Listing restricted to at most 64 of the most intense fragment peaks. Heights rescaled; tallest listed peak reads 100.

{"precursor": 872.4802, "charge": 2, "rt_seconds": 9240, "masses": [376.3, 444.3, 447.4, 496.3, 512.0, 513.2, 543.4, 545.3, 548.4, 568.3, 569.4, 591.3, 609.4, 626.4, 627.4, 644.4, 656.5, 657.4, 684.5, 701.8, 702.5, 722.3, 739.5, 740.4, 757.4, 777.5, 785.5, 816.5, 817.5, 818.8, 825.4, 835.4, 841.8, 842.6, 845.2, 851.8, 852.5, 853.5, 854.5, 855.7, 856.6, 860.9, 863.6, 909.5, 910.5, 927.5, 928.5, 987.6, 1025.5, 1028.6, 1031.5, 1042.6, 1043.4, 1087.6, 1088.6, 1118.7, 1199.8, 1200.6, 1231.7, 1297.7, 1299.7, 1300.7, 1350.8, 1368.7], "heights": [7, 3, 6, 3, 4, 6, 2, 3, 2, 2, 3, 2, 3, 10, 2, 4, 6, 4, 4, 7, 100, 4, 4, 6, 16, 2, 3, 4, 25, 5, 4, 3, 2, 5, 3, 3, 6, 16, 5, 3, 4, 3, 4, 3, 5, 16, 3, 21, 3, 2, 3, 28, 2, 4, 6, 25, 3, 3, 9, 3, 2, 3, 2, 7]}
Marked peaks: 376.3 (y1); 447.4 (y2); 496.3 (b5-NH3); 548.4 (y3); 609.4 (b6-NH3); 626.4 (b6); 627.4 (b6 13C); 684.5 (y5-H2O); 702.5 (y5); 739.5 (b7-H2O); 740.4 (b7-NH3); 757.4 (b7); 817.5 (y6); 842.6 (a8); 852.5 (b8-H2O); 853.5 (b8-NH3); 854.5 (b8-NH3 13C); 863.6 (precursor-H2O²⁺); 909.5 (b9-H2O); 910.5 (b9-NH3); 927.5 (b9); 928.5 (b9 13C); 987.6 (y8); 1025.5 (b10-NH3); 1042.6 (b10); 1043.4 (b10 13C); 1118.7 (y9); 1231.7 (y10); 1297.7 (b13); 1350.8 (b14-H2O); 1368.7 (b14)
Top candidate: GDINLLMLGDPGTAK[TMT6plex]
Posterior probability: 0.99
Mods: a TMT 6/10/11-plex tag on K15; Formula: C73[13C]4H131N18[15N]O24S; Monoisotopic mass: 1742.9440 Da; Mass error: +1.1 ppm; Intensity explained: 75%; Bonds covered: 8 of 14; Species: Homo sapiens; Neutral mass: 1742.946 Da

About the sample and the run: The material is from Homo sapiens. Proteins were digested with trypsin. Instrument = Orbitrap Fusion Lumos; fragmentation = CID. Fragment tolerance: 0.5 m/z.